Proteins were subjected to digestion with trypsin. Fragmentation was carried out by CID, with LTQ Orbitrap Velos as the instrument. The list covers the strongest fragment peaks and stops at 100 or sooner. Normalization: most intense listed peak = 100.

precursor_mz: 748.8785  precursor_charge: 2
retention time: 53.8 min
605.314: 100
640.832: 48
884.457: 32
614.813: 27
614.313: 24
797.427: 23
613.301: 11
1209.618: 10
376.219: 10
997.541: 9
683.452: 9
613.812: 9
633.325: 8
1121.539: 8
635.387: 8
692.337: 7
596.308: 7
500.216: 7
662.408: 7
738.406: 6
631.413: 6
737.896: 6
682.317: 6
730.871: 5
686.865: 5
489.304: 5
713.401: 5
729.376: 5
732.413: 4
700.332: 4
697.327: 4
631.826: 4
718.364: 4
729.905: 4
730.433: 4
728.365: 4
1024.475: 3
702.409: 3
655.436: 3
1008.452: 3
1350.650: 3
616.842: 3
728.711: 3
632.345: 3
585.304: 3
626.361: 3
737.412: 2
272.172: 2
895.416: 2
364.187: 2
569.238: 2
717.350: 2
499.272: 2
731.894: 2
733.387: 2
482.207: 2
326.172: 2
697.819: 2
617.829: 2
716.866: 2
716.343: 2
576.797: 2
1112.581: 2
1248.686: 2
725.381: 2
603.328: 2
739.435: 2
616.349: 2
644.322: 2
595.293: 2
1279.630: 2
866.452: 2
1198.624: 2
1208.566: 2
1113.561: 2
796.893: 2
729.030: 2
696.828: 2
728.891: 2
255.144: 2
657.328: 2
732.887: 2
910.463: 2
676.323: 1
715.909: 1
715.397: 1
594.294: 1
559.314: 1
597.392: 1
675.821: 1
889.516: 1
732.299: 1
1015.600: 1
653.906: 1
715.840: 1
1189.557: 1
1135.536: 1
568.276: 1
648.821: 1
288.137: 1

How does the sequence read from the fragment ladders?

The neutral mass is 1495.742 Da for the 2+ precursor at m/z 748.8785.

y series | from C-terminus | start H2O + H+ (19.018):
y? 376.219: +357.201 = an unresolved gap
y? 489.304: +113.085 = L/I
y? 626.361: +137.057 = H
y? 797.427: +171.066 = a gap that may be G + N (this step gives no order)
y? 884.457: +87.030 = S
y? 997.541: +113.084 = L/I
y? 1209.618: +212.077 = a gap that may be D + P (this step gives no order)
Going from the last y ion to the whole peptide (MH+): 287.13 = a gap that may be M + R, or T + W (this step gives no order)

b series (read from the N-terminus; start 1.007, a proton):
b? 288.137: +287.130 = a gap that may be M + R, or T + W (this step gives no order)
b? 500.216: +212.079 = a gap that may be D + P (this step gives no order)
b? 613.301: +113.085 = L/I
b? 700.332: +87.031 = S
b? 1008.452: +308.120 = an unresolved gap
b? 1121.539: +113.087 = L/I
b? 1208.566: +87.027 = S
b? 1350.650: +142.084 = tentatively A + A
Beyond the last b ion, up to the whole peptide (MH+, less water): 128.09 = K

From these steps alone: (287.130 Da)(212.079 Da)LS(171.066 Da)HLS(142.084 Da)K. Leu and Ile weigh the same, so both are written L.

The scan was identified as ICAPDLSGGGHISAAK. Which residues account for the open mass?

287.130 = ICA (calculated 287.130)
212.079 = PD (calculated 212.080)
171.066 = GGG (calculated 171.064)
142.084 = AA (calculated 142.074)
Total: 1495.745 Da calculated, 1495.742 Da from the precursor.

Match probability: 0.99
Fragment matches: {"b3": 288.137, "int PDL": 326.172, "y4": 376.219, "b5-H2O": 482.207, "y5": 489.304, "y11++": 499.272, "b5": 500.216, "a6": 585.304, "b6-H2O": 595.293, "y13-H2O++": 596.308, "y13++": 605.314, "b6": 613.301, "y6": 626.361, "y14-H2O++": 631.826, "y14++": 640.832, "b15++": 675.821, "b15++ iso1": 676.323, "b7-H2O": 682.317, "y15++": 692.337, "b7": 700.332, "y9": 797.427, "y10-H2O": 866.452, "y10": 884.457, "y11": 997.541, "b11": 1008.452, "b12": 1121.539, "b13": 1208.566, "y13": 1209.618, "b15": 1350.650}